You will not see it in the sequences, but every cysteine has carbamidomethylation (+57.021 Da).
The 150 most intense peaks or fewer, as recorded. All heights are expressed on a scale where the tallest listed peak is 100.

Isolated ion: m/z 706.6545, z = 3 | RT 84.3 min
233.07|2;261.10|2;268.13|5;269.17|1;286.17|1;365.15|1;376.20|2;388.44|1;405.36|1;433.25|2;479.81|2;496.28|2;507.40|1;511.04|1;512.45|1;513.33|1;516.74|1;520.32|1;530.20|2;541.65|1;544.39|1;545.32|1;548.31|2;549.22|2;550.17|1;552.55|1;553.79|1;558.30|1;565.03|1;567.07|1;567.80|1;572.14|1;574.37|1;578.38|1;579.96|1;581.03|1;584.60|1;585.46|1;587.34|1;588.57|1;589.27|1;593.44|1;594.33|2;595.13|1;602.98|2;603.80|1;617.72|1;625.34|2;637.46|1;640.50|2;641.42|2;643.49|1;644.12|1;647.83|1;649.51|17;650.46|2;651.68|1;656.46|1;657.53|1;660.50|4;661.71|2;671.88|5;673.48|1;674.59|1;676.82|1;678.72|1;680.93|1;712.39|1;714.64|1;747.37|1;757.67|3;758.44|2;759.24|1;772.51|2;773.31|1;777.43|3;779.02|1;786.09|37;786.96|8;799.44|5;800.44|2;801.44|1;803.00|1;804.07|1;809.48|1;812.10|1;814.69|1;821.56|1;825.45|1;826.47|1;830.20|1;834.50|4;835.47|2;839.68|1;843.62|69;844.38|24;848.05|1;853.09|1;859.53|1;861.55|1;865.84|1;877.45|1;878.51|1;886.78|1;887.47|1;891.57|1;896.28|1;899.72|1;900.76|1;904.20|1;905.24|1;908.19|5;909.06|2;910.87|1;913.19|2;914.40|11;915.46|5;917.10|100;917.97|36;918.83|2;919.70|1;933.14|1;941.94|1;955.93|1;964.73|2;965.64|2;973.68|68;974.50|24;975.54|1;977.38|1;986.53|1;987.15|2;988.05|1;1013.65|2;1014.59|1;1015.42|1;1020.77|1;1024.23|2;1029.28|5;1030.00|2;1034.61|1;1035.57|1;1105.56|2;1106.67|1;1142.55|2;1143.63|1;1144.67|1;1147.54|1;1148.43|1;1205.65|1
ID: ATLFDGSFHEVDSSEMAFK
Probability correct: 0.99
Lower-ranked matches: n/a
Formula: C94H136N22O32S; Precursor mass error: +0.2 ppm; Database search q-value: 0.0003; Protein's organism: Mesomycoplasma hyopneumoniae; Stretches of unproven order: A1-T2, S7-F8, H9-V11, M16-A17, F18-K19
Matched peaks: y16(2+) at 917.10 | y15(2+) at 843.62 | y17(2+) at 973.68 | y14(2+) at 786.09 | y17(3+) at 649.51 | y8 at 914.40 | b3-H2O at 268.13 | y7 at 799.44 | y8 13C at 915.46 | b12(2+) at 660.50 | y15-H2O(2+) at 834.50 | y13(2+) at 757.67 | y11(2+) at 640.50 | y5 at 625.34 | b17(2+) at 913.19 | b4 at 433.25 | b11(2+) at 602.98 | y4 at 496.28 | y7 13C at 800.44

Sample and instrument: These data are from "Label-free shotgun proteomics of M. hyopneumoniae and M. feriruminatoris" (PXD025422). Species in the dataset: Mesomycoplasma hyopneumoniae 232 and Mycoplasma feriruminatoris. Whole-proteome label-free shotgun comparison of a slow-growing mycoplasma (M. hyopneumoniae) and a fast-growing one (M. feriruminatoris) to study proteome features linked to growth rate. Cells of each species were grown in their own medium, lysed with urea or SDS buffer, with two biological replicates per condition and species. Experimental condition: strain: 232; material: cells; medium: Hayflick medium without glucose with 0.5% sodium pyruvate; time: 48 h growth. The sample was digested using trypsin. Peptides were fragmented with CID and the spectra were recorded on LTQ Orbitrap Velos. Fragment m/z values are accurate only to about 0.5.